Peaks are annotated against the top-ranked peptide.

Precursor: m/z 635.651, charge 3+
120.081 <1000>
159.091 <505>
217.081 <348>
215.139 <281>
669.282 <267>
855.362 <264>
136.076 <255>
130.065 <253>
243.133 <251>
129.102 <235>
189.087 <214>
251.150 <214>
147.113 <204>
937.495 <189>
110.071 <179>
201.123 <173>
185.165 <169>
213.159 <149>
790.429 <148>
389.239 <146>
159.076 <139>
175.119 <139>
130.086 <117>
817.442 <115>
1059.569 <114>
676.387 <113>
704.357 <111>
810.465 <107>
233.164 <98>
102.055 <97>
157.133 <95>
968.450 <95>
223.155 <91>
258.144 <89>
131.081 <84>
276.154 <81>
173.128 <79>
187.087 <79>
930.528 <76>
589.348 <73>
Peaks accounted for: -
Call: none found

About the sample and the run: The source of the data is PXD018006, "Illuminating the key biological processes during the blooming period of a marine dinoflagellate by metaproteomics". Material from Prorocentrum donghaiense was analysed. Conditions of this sample: material: cells (field phytoplankton); setting: coastal sea, dinoflagellate bloom area; extract: tryptic peptides, high-pH reversed-phase fraction. Protease for the digest: trypsin. Instrument = Q Exactive HF; fragmentation = HCD.